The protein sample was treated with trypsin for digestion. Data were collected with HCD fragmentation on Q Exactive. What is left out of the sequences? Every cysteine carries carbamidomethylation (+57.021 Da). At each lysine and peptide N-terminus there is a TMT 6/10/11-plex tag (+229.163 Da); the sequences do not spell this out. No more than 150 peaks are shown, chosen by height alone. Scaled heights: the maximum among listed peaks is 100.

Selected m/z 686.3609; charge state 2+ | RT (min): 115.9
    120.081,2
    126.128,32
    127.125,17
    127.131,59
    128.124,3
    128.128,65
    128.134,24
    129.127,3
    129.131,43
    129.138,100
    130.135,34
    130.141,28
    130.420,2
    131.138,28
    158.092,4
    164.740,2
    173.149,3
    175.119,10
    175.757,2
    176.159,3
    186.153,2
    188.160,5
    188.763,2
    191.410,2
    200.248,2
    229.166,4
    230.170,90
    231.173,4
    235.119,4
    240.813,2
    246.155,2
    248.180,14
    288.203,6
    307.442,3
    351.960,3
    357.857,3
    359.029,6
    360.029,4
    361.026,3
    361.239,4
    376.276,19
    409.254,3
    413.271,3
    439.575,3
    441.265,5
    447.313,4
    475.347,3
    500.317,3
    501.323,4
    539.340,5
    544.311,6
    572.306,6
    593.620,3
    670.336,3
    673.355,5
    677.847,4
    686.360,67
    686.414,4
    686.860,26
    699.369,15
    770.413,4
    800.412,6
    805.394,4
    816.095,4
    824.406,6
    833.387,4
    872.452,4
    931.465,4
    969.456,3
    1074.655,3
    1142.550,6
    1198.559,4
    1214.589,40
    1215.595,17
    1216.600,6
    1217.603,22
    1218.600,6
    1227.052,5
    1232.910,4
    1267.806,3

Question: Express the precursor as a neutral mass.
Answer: First m/z − 1.00728, then × 2: 1370.707 Da.

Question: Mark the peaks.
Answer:
- 376.276: y1
- 539.340: y2
- 699.369: y3
- 800.412: y4
- 931.465: y5
- 441.265: b2
- 572.306: b3
- 673.355: b4
- 833.387: b5
- 413.271: a2
- 544.311: a3
- 805.394: a5
- 677.847: parent-NH3^2+
- 686.360: parent^2+
- 230.170: intact tag
- 126.128: tag reporter
- 127.125: tag reporter
- 127.131: tag reporter
- 128.124: tag reporter
- 128.128: tag reporter
- 128.134: tag reporter
- 129.127: tag reporter
- 129.131: tag reporter
- 129.138: tag reporter
- 130.135: tag reporter
- 130.141: tag reporter
- 131.138: tag reporter
- 231.173: intact tag 13C
- 686.860: parent^2+ 13C

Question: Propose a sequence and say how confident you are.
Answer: PNMTCYK (confidence 98%)

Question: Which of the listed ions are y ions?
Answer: y1, y2, y3, y4 and y5.

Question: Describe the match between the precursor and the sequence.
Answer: Calculated m/z 686.3619 implies an error of -1.4 ppm.